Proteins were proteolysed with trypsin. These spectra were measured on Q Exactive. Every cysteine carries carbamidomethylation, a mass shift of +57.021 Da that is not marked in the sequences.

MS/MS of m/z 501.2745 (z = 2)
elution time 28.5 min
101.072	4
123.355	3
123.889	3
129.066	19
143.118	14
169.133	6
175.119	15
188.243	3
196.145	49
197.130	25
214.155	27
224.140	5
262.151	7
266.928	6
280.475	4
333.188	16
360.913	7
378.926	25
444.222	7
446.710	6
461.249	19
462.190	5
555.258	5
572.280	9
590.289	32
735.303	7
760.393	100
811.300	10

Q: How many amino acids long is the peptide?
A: 9 residues.

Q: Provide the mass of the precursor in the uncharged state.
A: Take the m/z, subtract 1.00728, multiply what remains by 2, and you get 1000.534 Da.

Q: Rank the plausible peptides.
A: QIGLEQASR
ID confidence: high, 99%
Could also be: nothing close

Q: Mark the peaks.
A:
a(1)	101.072
y(1)	175.119
a(2)	214.155
b(2)-18	224.140
y(2)	262.151
y(3)	333.188
y(4)-17	444.222
y(4)	461.249
y(5)-18	572.280
y(5)	590.289
y(7)	760.393

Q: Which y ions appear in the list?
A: y1, y2, y3, y4, y5 and y7.

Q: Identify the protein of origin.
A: HTH cro/C1-type domain-containing protein (HMPREF9195_02266, A0AA87TE20, Treponema medium), residues 16 to 24.

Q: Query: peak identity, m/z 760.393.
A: At m/z 760.393 the ion is y(7), which denotes the last 7 residues (GLEQASR), charge 1+.

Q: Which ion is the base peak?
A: You are looking at y(7) at m/z 760.393, which corresponds to the last 7 residues (GLEQASR), charge 1+.